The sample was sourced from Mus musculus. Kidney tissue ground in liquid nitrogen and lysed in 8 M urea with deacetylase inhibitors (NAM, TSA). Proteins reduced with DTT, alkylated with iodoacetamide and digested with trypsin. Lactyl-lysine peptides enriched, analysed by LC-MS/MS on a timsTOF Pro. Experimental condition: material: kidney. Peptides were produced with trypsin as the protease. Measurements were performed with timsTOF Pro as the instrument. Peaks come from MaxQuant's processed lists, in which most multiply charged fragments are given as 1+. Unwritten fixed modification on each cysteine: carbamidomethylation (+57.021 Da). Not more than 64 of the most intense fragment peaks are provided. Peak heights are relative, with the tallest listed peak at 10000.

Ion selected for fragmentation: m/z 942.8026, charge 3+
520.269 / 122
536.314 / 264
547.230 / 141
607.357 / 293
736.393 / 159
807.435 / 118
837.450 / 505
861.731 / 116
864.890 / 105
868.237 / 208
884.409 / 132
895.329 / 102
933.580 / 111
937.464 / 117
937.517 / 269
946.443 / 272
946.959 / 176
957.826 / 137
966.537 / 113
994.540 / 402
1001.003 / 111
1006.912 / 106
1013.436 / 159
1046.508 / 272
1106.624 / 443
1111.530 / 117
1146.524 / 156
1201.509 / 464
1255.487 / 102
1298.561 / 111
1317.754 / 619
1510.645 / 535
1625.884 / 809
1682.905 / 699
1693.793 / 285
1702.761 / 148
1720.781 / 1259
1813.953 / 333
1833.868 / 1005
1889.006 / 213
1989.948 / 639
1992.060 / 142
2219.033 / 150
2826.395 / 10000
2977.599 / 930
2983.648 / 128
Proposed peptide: SSWWTHVEMGPPDPILGVTEAFK[+86.0368]R
Confidence: 0.90
Formula: C130H192N32O37S
Monoisotopic mass: 2825.3847 Da
Precursor mass error: +0.5 ppm
Bonds covered: 13 of 23
Source protein: Aspartate aminotransferase, mitochondrial (Got2, P05202)
Location: 30-53
Protein's organism: Mus musculus
Precursor neutral mass: 2825.386 Da
Stretches of unproven order: S1-W4, T5-V7, P12-D13, P14-I15, G17-V18, F22-R24
What each peak is: [(536.314, "y(3)"), (607.357, "y(4)"), (736.393, "y(5)"), (837.450, "y(6)"), (1106.624, "y(9)"), (1625.884, "y(14)"), (1682.905, "y(15)"), (1813.953, "y(16)"), (547.230, "b(4)"), (884.409, "b(7)"), (1013.436, "b(8)"), (1201.509, "b(10)"), (1298.561, "b(11)"), (1510.645, "b(13)"), (1720.781, "b(15)"), (1833.868, "b(16)"), (1989.948, "b(18)"), (1702.761, "b(15)-H2O"), (2826.395, "prec")]